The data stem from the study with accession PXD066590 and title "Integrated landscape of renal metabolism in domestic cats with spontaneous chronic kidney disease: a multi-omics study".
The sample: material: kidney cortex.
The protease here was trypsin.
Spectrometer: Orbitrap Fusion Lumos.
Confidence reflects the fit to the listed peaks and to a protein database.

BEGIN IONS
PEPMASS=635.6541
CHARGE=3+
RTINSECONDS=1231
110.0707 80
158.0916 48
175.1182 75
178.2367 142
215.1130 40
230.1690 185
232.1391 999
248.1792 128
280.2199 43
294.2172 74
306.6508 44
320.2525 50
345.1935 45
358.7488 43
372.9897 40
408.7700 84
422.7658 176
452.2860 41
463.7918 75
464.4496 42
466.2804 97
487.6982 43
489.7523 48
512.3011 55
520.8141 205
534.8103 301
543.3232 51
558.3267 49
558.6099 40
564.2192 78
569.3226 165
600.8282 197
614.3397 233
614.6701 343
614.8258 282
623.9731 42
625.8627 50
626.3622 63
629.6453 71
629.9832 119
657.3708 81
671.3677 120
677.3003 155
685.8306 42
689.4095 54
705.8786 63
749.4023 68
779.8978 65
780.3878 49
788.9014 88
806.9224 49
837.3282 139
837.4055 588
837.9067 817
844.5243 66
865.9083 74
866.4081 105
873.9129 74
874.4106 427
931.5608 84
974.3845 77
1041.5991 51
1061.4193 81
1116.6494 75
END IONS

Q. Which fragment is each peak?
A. 175.1182 y(1), 232.1391 y(2), 564.2192 y(5), 677.3003 y(6), 837.3282 y(7), 974.3845 y(8), 487.6982 y(8)^2, 1061.4193 y(9), 294.2172 b(1)^2, 844.5243 b(3), 422.7658 b(3)^2, 931.5608 b(4), 466.2804 b(4)^2, 534.8103 b(5)^2, 614.8258 b(6)^2, 671.3677 b(7)^2, 779.8978 b(9)^2, 837.4055 b(10)^2, 865.9083 b(11)^2, 158.0916 y(1)-17, 215.1130 y(2)-17, 629.6453 p-18^3, 110.0707 imm(H), 230.1690 whole tag, 629.9832 p-18^3+i, 837.9067 b(10)^2+i, 866.4081 b(11)^2+i

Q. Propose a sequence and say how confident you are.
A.
1) [TMT6plex]-K[TMT6plex]QESHC[Carbamidomethyl]IC[Carbamidomethyl]GN[Deamidated]GR: 0.99

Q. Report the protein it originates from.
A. Alpha-2-macroglobulin (A2M, A0ABI7YCN6), residues 832 to 843.

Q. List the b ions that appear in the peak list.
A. b1, b3, b4, b5, b6, b7, b9, b10 and b11.

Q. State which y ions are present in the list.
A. y1, y2, y5, y6, y7, y8 and y9.